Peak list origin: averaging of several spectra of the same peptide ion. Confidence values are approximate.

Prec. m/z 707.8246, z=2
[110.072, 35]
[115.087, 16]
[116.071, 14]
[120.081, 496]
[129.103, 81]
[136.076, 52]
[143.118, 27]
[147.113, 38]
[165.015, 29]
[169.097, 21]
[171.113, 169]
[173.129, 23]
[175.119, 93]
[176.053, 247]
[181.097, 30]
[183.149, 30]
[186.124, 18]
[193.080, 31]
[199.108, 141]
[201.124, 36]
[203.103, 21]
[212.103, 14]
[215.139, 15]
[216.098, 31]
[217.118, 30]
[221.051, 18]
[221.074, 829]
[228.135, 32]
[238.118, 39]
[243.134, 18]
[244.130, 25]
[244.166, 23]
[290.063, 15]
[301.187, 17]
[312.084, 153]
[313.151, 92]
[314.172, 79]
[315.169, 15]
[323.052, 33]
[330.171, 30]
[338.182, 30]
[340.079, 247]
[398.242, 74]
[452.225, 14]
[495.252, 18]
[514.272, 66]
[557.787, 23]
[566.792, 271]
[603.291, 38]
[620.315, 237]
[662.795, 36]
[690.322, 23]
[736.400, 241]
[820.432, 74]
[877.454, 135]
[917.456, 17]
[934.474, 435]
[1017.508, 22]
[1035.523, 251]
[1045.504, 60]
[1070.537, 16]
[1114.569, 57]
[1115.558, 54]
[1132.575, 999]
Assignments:
175.119 y1
338.182 y2
452.225 y3
620.315 y5
820.432 y7
877.454 y8
934.474 y9
1035.523 y10
1132.575 y11
566.792 y11^2
603.291 y5-17
690.322 y6-17
917.456 y9-17
1017.508 y10-18
1114.569 y11-18
1115.558 y11-17
557.787 y11-18^2
143.118 internal-GI-28
169.097 internal-PA
171.113 internal-GI
173.129 internal-IS-28
181.097 internal-PT-18
199.108 internal-PT
201.124 internal-IS
216.098 internal-TGG
228.135 internal-GGI
313.151 internal-PTGG
315.169 internal-GGIS
120.081 immonium F
136.076 immonium Y
Top candidate: FC(diox)PTGGISPANYR [0.99]
Modifications: dioxidation on C2; From protein: KHG/KDPG aldolase (eda, P0A955); Location: 158-170

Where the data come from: Organism: Escherichia coli. The technique used to fragment the peptides was HCD.